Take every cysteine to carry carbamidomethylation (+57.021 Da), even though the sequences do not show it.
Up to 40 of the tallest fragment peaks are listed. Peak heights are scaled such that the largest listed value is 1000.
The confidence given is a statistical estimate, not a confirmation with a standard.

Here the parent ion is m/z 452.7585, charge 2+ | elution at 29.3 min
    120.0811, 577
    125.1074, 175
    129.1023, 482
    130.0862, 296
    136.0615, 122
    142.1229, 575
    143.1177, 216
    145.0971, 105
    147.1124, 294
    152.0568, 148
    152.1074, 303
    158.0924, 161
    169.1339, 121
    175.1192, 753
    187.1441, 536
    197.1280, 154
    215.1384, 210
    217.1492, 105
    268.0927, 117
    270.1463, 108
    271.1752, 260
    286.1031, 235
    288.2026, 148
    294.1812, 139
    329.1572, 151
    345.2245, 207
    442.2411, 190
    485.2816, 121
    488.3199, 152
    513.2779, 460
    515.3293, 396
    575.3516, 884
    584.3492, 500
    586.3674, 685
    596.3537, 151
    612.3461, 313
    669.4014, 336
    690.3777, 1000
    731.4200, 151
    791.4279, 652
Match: LTDSTVLR
P(correct): 0.99
Modifications: none
Elemental formula: C38H69N11O14
Precursor mass error: -0.1 ppm
Bond coverage: 6 of 7
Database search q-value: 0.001
From protein: Adenylosuccinate lyase (purB, B4EVG0)
Location: 337-344
Species: Proteus mirabilis
Residues the ladder does not order: T5-V6
Peak assignments:
- y6, 690.3777
- y5, 575.3516
- y1, 175.1192
- y7, 791.4279
- a2, 187.1441
- y2-NH3, 271.1752
- b2, 215.1384
- y1-NH3, 158.0924
- b2-H2O, 197.1280
- y4, 488.3199
- y2, 288.2026

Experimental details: The study covers Candida albicans and Proteus mirabilis HI4320. Recorded for this sample: strain: HI4320; medium: KBM cell culture medium; treatment: none (unconditioned medium); time: 5 h. Digestion protease: trypsin. Mass spectrometer: Q Exactive HF.